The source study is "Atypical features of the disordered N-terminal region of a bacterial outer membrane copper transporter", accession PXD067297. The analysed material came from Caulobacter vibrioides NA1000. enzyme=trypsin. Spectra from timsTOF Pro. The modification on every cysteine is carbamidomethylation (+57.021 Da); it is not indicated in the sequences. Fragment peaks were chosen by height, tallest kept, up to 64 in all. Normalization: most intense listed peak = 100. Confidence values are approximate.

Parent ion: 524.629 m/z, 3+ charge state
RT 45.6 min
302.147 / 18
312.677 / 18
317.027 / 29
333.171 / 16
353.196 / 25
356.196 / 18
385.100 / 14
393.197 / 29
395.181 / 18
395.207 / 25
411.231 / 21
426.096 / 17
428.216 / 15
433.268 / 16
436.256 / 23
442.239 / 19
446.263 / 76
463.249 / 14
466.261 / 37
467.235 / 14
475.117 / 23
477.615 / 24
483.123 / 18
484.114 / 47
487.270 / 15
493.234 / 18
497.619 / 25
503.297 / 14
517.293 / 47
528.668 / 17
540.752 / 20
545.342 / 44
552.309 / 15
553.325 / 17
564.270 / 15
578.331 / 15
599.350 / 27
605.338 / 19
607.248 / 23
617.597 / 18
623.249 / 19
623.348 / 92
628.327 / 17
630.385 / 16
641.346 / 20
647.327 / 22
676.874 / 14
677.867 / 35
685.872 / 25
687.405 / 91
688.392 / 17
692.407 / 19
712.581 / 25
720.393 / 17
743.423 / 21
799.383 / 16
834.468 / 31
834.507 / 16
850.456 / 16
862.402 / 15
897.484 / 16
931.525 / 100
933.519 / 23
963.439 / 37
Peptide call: ALGNATLPFGLALADK - 0.99
PTMs: none
Intensity explained: 35%
Backbone bonds with an ion: 8 of 15
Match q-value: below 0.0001
Organism: Caulobacter vibrioides
Order not fixed by the main ion series: A1-N4, A5-L7, A14-K16
Annotation:
302.147 / 18 unassigned
312.677 / 18 unassigned
317.027 / 29 unassigned
333.171 / 16 y3+
353.196 / 25 unassigned
356.196 / 18 b4+
385.100 / 14 unassigned
393.197 / 29 unassigned
395.181 / 18 unassigned
395.207 / 25 unassigned
411.231 / 21 unassigned
426.096 / 17 unassigned
428.216 / 15 unassigned
433.268 / 16 unassigned
436.256 / 23 unassigned
442.239 / 19 unassigned
446.263 / 76 y4+
463.249 / 14 unassigned
466.261 / 37 y9++
467.235 / 14 unassigned
475.117 / 23 unassigned
477.615 / 24 unassigned
483.123 / 18 unassigned
484.114 / 47 unassigned
487.270 / 15 unassigned
493.234 / 18 unassigned
497.619 / 25 unassigned
503.297 / 14 unassigned
517.293 / 47 y5+
528.668 / 17 unassigned
540.752 / 20 unassigned
545.342 / 44 unassigned
552.309 / 15 unassigned
553.325 / 17 unassigned
564.270 / 15 unassigned
578.331 / 15 unassigned
599.350 / 27 unassigned
605.338 / 19 unassigned
607.248 / 23 unassigned
617.597 / 18 unassigned
623.249 / 19 unassigned
623.348 / 92 b7-H2O+
628.327 / 17 unassigned
630.385 / 16 y6+
641.346 / 20 unassigned
647.327 / 22 unassigned
676.874 / 14 unassigned
677.867 / 35 unassigned
685.872 / 25 y14-NH3++
687.405 / 91 y7+
688.392 / 17 unassigned
692.407 / 19 unassigned
712.581 / 25 unassigned
720.393 / 17 b8-H2O+
743.423 / 21 unassigned
799.383 / 16 unassigned
834.468 / 31 y8+
834.507 / 16 unassigned
850.456 / 16 unassigned
862.402 / 15 unassigned
897.484 / 16 unassigned
931.525 / 100 y9+
933.519 / 23 unassigned
963.439 / 37 unassigned